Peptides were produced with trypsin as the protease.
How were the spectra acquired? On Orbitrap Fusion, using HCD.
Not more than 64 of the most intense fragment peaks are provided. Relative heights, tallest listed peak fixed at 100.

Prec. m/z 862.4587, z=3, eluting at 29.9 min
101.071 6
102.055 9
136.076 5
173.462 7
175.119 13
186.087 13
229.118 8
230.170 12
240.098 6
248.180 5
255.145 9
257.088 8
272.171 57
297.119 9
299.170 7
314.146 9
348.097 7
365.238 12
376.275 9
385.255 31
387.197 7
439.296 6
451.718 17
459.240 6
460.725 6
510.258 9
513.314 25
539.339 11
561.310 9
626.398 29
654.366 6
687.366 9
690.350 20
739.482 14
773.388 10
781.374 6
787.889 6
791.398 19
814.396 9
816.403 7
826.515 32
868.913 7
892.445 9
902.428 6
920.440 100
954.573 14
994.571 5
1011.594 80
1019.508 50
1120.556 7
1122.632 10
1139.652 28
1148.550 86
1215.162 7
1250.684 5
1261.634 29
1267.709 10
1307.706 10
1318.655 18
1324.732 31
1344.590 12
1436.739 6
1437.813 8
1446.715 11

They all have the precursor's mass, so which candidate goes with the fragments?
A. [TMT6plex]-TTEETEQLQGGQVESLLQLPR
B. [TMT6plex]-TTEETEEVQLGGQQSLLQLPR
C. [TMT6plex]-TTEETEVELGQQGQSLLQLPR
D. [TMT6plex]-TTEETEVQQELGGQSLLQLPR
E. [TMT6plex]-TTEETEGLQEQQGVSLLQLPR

The answer is C. Matched b and y ions by option: 11 for A, 16 for B, 22 for C, 14 for D and 11 for E.

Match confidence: near certain, 99%
Assigned peaks: 175.119 (y1 +R), 272.171 (y2 +P), 385.255 (y3 +L), 513.314 (y4 +Q), 626.398 (y5 +L), 739.482 (y6 +L), 826.515 (y7 +S), 954.573 (y8 +Q), 1011.594 (y9 +G), 1139.652 (y10 +Q), 1267.709 (y11 +Q), 1324.732 (y12 +G), 1437.813 (y13 +L), 561.310 (b3 +[TMT6plex]-TTE), 690.350 (b4 +E), 791.398 (b5 +T), 920.440 (b6 +E), 1019.508 (b7 +V), 1148.550 (b8 +E), 1261.634 (b9 +L), 1318.655 (b10 +G), 1446.715 (b11 +Q), 255.145 (y2-NH3), 994.571 (y9-NH3), 1122.632 (y10-NH3), 1250.684 (y11-NH3), 1307.706 (y12-NH3), 773.388 (b5-H2O), 902.428 (b6-H2O), 892.445 (a6), 1120.556 (a8), 186.087 (internal-GQ), 229.118 (internal-EV), 299.170 (internal-LGQ), 314.146 (internal-GQQ), 101.071 (Imm-Q), 102.055 (Imm-E), 230.170 (intact tag)